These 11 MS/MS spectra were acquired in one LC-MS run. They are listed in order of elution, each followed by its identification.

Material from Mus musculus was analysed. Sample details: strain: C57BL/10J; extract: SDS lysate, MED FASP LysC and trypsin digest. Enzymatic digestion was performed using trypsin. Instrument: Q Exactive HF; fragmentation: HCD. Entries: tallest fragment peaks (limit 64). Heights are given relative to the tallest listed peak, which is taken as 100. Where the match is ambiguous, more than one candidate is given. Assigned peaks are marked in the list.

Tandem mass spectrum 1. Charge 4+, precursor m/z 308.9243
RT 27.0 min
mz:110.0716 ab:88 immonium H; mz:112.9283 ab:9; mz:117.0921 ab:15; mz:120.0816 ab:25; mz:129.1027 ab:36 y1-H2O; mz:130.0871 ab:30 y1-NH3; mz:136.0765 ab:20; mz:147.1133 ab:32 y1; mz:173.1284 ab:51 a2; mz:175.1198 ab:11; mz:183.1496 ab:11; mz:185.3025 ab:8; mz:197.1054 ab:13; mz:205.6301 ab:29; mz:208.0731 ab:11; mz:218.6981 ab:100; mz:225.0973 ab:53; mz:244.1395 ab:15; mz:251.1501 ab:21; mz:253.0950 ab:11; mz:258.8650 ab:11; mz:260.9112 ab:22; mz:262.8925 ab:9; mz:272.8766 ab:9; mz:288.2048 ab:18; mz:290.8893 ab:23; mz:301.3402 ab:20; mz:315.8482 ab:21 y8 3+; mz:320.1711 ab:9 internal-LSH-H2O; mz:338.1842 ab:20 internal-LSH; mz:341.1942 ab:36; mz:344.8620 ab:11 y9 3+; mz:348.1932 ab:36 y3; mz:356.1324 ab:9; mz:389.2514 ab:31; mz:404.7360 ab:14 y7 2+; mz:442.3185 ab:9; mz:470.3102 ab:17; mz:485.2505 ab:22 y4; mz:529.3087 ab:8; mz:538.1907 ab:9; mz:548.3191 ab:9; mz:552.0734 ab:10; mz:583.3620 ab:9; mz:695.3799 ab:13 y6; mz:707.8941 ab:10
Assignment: SLSHLPLHSNK
Est. probability: 99%
Modifications: none | Molecular formula: C54H89N17O16 | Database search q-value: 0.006 | Protein match: Transmembrane protein 106B (Tmem106b, Q80X71) | Neutral mass: 1231.668 Da

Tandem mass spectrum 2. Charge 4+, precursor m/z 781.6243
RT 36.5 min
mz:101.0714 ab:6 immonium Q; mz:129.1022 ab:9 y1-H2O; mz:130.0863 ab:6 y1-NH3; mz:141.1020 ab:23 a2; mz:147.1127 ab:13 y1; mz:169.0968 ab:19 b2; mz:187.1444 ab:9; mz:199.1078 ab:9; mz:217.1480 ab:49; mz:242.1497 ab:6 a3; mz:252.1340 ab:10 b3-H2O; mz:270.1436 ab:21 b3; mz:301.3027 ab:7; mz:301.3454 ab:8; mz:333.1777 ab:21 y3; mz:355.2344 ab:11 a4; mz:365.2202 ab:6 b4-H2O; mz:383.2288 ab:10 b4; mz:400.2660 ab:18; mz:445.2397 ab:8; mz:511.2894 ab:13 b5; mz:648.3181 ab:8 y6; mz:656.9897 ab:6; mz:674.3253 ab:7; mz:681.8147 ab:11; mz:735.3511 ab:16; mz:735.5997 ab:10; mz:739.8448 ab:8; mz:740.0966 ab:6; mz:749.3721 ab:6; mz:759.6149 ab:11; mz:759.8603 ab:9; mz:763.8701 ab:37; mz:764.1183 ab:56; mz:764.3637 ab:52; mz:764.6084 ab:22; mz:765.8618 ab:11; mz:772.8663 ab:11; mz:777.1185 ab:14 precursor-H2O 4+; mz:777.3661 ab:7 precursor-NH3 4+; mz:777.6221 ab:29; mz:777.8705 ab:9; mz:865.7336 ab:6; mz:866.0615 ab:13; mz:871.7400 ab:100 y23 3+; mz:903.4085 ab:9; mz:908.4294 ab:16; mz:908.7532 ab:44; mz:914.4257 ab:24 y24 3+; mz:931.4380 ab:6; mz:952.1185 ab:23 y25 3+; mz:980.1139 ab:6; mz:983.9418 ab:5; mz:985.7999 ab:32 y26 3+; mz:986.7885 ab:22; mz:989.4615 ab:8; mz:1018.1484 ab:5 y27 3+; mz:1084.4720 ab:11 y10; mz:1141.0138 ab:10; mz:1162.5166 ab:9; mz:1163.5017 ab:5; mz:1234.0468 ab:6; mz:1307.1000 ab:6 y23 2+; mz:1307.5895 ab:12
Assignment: APTIQPQHSHEAVRRDTDAYSDLSDGEK
Est. probability: 90%
Modifications: none | Molecular formula: C130H203N41O49 | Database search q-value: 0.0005 | Protein match: Protein FAM131B (Fam131b, Q3TY60) | Neutral mass: 3122.468 Da

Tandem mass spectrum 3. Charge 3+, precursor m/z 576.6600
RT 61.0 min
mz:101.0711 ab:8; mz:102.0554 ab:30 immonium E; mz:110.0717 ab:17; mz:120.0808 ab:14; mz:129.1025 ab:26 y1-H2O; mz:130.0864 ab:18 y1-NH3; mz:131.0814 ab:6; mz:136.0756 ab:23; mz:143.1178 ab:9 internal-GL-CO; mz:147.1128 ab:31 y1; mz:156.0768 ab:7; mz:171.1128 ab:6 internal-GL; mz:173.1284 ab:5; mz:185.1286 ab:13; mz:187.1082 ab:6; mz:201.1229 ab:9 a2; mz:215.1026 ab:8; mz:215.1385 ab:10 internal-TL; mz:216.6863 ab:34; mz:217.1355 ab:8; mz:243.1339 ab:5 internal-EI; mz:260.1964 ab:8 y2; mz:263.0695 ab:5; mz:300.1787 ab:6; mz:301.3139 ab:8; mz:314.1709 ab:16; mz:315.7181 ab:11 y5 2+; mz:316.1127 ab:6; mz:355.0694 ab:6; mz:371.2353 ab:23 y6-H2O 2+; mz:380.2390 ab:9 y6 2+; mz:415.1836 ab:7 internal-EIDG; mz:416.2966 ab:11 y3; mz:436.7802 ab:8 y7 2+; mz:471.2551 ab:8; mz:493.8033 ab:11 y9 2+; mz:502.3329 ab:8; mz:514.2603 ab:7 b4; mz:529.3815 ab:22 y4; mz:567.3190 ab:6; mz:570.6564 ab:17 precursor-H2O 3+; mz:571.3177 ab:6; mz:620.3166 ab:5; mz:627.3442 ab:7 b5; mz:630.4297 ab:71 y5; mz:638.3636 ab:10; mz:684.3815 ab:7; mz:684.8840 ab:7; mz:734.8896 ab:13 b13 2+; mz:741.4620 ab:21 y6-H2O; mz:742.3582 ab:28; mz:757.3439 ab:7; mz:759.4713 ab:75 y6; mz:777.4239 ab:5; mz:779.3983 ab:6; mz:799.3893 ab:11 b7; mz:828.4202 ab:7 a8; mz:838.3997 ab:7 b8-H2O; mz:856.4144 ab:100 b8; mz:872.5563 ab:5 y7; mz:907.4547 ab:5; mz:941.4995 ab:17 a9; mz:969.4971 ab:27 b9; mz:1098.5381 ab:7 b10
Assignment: VEREIDGGLETLRLK
Est. probability: 99%
Modifications: none | Molecular formula: C74H130N22O25 | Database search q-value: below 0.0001 | Neutral mass: 1726.958 Da

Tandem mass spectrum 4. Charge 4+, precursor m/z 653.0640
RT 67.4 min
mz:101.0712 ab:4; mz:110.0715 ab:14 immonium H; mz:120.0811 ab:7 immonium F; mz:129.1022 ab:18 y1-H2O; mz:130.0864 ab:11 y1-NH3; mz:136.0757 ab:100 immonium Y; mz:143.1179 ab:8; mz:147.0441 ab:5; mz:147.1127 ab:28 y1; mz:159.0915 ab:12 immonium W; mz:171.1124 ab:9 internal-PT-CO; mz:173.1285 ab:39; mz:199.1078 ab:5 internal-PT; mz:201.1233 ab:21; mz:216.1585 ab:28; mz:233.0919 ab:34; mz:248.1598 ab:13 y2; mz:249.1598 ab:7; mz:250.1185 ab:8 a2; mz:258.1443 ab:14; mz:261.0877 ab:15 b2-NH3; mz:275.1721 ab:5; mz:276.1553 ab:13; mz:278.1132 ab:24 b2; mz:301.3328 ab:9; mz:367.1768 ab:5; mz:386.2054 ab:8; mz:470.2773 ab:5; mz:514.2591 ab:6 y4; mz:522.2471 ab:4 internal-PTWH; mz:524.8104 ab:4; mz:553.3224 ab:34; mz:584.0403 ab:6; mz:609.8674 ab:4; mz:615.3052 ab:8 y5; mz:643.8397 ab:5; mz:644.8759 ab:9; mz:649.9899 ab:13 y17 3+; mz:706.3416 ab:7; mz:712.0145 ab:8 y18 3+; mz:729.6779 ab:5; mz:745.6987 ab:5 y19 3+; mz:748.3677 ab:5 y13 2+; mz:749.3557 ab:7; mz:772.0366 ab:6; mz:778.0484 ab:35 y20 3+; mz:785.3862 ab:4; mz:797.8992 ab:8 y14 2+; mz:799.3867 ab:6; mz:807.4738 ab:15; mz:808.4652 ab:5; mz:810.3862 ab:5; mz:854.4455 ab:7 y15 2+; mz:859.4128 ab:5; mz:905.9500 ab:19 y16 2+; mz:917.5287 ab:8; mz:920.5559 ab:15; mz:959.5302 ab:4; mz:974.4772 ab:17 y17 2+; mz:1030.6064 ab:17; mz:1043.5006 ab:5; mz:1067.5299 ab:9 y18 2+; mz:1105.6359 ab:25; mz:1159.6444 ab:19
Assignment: YNPTWHCIVGRNFGSYVTHETK
Est. probability: 99%
Modifications: none | Molecular formula: C118H169N33O33S | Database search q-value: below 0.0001 | Neutral mass: 2608.227 Da
Probable second peptide in the scan: SLGQIYRVLEK (2+), giving 201.1233 [b2], 258.1443 [b3], 276.1553 [y2], 386.2054 [b4], 807.4738 [y6], 920.5559 [y7], 1030.6064 [b9], 1105.6359 [y9], 1159.6444 [b10]

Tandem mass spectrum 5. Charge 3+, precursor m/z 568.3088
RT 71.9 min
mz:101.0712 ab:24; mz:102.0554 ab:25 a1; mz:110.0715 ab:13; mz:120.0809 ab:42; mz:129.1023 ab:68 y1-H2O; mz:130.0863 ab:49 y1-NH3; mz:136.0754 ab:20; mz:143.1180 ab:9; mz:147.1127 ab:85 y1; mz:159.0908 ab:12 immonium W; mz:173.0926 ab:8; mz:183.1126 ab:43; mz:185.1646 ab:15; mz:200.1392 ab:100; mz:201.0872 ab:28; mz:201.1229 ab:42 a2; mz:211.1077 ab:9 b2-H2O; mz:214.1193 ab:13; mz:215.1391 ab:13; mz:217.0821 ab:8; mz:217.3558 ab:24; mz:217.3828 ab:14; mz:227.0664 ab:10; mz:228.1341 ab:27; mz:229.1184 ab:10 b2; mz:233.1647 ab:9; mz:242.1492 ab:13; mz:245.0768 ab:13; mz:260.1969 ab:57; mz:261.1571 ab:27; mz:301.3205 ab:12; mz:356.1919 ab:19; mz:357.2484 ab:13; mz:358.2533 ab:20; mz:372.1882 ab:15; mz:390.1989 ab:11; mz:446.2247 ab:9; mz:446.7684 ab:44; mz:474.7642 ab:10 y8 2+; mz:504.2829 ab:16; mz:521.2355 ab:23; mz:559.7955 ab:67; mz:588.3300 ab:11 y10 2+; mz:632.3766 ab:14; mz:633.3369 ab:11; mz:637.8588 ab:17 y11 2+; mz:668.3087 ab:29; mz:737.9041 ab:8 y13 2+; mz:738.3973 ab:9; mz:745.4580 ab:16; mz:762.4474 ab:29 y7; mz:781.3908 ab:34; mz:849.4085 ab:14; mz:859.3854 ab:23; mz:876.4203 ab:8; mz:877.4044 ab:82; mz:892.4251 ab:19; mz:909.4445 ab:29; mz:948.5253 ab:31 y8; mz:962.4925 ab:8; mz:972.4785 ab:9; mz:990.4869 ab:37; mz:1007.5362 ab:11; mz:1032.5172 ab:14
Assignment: EVAEVNLWGTVRTTK
Est. probability: 90%
Modifications: none | Molecular formula: C75H123N21O24 | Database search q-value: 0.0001 | Protein match: D-beta-hydroxybutyrate dehydrogenase, mitochondrial (Bdh1, Q80XN0) | Neutral mass: 1701.905 Da

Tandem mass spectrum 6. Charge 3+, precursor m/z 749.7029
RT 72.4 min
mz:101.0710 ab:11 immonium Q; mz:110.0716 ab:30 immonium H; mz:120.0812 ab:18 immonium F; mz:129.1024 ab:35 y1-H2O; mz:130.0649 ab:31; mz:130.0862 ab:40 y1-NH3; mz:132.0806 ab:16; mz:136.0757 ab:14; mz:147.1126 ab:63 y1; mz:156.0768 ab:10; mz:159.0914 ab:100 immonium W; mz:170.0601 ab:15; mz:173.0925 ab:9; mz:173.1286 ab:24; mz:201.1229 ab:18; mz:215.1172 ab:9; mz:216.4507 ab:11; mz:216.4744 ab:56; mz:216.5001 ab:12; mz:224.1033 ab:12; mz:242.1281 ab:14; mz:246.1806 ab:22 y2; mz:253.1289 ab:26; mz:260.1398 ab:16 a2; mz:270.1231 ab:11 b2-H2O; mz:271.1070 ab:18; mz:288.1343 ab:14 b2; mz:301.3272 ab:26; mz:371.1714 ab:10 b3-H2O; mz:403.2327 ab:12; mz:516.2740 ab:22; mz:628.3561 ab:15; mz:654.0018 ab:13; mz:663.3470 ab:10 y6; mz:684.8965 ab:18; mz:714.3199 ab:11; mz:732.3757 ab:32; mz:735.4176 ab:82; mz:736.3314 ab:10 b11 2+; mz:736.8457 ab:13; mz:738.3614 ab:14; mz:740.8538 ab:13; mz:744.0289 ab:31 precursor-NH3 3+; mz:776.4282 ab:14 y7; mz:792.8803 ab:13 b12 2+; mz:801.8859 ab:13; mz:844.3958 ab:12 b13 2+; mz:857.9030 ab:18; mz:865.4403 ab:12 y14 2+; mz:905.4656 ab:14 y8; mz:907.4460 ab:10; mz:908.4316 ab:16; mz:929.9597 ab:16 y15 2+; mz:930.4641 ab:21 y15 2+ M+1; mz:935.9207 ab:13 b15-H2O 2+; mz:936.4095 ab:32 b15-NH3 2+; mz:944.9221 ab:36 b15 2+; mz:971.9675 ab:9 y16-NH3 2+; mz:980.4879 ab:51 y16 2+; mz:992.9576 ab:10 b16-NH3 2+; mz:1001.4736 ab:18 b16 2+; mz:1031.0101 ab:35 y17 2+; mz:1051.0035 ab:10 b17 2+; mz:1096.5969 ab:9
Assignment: WTTEQQQRFHEICSNLVK
Est. probability: 99%
Modifications: none | Molecular formula: C98H151N29O30S | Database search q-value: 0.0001 | Protein match: ADP-ribosylation factor-like protein 6-interacting protein 1 (Arl6ip1, Q9JKW0) | Neutral mass: 2246.087 Da

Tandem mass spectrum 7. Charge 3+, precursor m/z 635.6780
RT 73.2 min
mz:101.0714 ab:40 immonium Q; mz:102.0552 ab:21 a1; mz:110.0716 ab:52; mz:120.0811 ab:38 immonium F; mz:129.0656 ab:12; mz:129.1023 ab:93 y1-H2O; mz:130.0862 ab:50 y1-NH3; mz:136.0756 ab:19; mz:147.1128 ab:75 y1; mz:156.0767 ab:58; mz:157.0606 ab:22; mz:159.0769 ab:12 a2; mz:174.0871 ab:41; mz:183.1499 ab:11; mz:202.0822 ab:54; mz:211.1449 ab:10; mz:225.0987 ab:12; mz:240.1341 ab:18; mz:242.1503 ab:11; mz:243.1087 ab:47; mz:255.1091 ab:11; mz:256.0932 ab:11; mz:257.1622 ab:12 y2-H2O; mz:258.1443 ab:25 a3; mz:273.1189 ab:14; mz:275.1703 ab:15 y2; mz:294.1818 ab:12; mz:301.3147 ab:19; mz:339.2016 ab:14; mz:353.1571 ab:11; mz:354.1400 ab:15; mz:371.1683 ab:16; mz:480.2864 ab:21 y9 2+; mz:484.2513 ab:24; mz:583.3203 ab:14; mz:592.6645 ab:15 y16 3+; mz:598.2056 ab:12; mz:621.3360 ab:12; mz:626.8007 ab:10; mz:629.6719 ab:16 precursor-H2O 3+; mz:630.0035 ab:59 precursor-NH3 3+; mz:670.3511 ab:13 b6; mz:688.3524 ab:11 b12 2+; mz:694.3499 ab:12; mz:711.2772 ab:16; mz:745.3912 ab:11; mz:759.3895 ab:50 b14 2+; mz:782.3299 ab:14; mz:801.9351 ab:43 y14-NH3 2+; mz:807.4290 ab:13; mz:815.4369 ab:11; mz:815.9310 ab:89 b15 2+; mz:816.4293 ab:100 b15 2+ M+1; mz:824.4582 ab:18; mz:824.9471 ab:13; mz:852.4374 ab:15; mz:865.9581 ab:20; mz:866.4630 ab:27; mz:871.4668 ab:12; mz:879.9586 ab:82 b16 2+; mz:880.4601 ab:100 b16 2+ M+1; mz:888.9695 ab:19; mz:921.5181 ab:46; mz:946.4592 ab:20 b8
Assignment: EGVREVFETATRAALQK
Est. probability: 90%
Modifications: none | Molecular formula: C82H137N25O27 | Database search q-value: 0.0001 | Protein match: Rho-related GTP-binding protein RhoB (Rhob, P62746) | Neutral mass: 1904.012 Da

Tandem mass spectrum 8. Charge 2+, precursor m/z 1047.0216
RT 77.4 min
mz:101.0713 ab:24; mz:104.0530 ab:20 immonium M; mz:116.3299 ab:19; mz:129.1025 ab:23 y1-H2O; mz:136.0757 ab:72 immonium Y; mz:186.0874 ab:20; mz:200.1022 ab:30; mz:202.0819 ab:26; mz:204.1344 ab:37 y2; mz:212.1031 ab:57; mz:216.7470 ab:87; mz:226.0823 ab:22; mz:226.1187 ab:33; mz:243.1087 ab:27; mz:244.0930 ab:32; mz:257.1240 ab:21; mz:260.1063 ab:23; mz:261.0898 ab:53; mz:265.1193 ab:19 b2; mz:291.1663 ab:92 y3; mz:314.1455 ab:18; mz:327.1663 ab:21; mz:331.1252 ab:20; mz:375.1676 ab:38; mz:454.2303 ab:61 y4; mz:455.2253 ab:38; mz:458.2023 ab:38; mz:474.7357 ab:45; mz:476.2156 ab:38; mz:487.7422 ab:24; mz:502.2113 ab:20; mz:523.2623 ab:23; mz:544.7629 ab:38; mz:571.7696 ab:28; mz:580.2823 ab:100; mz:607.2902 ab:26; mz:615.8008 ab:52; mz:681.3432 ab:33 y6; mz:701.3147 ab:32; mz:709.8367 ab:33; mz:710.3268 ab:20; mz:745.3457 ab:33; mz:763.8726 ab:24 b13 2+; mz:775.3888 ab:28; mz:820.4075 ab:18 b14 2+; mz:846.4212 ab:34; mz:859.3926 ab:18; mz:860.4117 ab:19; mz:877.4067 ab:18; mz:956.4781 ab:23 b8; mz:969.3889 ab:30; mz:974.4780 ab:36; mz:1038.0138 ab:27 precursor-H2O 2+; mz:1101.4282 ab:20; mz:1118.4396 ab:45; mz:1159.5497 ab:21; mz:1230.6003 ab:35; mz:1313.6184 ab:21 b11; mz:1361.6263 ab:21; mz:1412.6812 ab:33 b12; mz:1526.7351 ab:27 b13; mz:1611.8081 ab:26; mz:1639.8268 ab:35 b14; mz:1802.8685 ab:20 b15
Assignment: YTTLSYRAPEMVNLYSGK
Est. probability: 90%
Modifications: none | Molecular formula: C94H145N23O29S | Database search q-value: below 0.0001 | Protein match: AP2-associated protein kinase 1 (Aak1, Q3UHJ0) | Neutral mass: 2092.029 Da
Probable second peptide in the scan: NPHVQQAAQNAAMGAAQGAMNQPQTQYSATPNYTYSNEM (4+), giving 212.1031 [b2], 775.3888 [b7], 846.4212 [b8], 974.4780 [b9], 1118.4396 [y9], 1230.6003 [b12]

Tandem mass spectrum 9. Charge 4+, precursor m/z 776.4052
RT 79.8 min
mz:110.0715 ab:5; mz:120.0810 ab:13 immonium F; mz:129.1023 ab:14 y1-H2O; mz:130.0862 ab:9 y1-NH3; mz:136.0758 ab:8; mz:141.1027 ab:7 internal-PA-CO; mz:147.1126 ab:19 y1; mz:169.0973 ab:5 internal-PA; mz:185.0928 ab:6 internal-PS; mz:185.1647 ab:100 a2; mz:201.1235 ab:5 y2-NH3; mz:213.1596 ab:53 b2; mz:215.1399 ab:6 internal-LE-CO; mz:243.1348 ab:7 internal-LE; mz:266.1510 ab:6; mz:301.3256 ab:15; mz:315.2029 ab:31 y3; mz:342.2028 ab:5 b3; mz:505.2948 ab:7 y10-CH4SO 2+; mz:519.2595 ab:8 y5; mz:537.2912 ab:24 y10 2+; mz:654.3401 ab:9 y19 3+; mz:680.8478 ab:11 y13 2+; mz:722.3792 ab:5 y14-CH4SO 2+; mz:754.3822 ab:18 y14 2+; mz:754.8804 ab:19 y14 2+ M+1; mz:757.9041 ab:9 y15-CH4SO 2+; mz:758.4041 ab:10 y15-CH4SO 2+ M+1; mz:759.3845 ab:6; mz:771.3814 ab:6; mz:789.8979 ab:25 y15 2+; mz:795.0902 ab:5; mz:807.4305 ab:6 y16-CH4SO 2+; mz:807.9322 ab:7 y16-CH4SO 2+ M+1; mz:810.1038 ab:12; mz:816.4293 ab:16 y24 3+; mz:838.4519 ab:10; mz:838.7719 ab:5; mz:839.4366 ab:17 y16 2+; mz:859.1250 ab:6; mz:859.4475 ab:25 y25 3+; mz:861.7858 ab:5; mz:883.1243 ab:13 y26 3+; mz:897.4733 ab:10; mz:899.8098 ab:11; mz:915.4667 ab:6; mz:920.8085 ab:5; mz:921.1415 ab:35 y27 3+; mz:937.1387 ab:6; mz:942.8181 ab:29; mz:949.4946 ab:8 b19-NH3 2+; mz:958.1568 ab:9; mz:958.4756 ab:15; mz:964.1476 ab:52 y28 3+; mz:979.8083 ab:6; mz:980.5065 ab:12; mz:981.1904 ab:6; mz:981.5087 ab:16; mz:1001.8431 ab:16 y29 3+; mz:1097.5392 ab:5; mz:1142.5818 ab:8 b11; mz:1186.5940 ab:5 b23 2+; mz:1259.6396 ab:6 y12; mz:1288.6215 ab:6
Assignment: VLENAEGARTTPSVVAFTADGERLVGM[Oxidation]PAK
Est. probability: 99%
Modifications: oxidation on M27 | Molecular formula: C133H220N38O45S | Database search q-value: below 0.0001 | Protein match: Stress-70 protein, mitochondrial (Hspa9, P38647) | Neutral mass: 3101.592 Da

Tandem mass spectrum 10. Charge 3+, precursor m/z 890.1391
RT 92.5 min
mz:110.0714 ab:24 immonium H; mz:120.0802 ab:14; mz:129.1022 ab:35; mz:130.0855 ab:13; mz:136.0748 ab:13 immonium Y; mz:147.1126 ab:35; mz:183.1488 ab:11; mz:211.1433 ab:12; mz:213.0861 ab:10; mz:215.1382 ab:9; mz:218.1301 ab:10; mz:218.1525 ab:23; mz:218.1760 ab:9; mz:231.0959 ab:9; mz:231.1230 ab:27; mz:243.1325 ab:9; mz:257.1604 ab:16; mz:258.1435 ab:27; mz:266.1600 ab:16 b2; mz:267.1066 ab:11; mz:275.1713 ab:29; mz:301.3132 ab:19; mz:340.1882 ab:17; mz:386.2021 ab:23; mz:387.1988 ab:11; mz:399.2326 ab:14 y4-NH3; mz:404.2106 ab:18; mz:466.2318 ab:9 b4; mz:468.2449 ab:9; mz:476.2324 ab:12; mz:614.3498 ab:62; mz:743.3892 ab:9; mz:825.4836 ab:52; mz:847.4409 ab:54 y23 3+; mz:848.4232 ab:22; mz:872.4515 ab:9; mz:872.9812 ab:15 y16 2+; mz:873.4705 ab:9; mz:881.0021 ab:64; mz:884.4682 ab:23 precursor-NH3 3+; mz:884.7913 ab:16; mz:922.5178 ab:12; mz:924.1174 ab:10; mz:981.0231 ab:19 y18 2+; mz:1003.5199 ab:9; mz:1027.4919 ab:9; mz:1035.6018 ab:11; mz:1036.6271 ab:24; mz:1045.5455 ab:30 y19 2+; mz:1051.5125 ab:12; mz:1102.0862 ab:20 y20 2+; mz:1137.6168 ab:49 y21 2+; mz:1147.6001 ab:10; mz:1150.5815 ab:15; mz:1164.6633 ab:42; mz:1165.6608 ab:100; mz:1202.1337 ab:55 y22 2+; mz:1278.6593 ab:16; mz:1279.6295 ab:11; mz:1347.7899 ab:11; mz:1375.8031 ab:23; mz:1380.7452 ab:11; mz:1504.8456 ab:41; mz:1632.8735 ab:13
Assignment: KHEAIETDIAAYEERVQAVVAVAR
Est. probability: 90%
Modifications: none | Molecular formula: C116H190N34O38 | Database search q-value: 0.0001 | Protein match: Spectrin beta chain, non-erythrocytic 1 (Sptbn1, Q62261) | Neutral mass: 2667.395 Da
Probable second peptide in the scan: EIRPALELLEPIEQK (2+), giving 147.1126 [y1], 243.1325 [b2], 275.1713 [y2], 404.2106 [y3], 614.3498 [y5], 743.3892 [y6], 1164.6633 [b10]

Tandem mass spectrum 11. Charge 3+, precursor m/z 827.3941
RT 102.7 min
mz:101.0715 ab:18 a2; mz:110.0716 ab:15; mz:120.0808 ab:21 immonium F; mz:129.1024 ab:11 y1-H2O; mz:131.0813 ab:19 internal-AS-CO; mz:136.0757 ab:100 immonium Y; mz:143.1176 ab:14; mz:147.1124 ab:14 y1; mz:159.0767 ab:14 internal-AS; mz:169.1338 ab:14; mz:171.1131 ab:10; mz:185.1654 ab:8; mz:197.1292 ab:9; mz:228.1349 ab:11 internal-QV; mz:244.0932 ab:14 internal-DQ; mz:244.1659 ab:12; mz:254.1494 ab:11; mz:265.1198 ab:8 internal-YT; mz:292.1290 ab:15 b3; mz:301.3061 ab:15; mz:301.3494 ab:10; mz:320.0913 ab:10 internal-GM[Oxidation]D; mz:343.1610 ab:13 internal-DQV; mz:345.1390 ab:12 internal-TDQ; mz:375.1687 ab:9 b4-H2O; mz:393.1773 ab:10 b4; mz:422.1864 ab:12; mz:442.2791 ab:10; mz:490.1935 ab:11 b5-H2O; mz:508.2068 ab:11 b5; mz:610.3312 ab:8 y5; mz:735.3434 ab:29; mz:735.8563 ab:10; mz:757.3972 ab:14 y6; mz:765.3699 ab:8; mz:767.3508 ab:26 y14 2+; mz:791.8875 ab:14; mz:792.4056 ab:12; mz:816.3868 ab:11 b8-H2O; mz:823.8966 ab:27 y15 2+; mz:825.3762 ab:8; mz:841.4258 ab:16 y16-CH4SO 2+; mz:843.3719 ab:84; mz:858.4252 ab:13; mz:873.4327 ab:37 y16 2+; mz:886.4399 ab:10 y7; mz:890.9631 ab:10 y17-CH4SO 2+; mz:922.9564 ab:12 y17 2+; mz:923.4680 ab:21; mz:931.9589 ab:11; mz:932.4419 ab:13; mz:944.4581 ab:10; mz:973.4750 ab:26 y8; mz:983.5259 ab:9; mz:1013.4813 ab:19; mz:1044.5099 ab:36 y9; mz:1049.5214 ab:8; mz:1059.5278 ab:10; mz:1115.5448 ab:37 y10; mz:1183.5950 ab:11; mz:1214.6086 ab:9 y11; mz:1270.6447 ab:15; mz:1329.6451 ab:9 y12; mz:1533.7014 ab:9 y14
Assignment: AGYTDQVVIGM[Oxidation]DVAASEFYRSGK
Est. probability: 99%
Modifications: oxidation on M11 | Molecular formula: C108H166N28O37S | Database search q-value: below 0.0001 | Protein match: Alpha-enolase (Eno1, P17182) | Neutral mass: 2479.160 Da
Probable second peptide in the scan: GLEVERWLAESPVGLPPEEEDK (3+), giving 171.1131 [b2], 843.3719 [y7], 983.5259 [b8], 1013.4813 [y9], 1270.6447 [b11]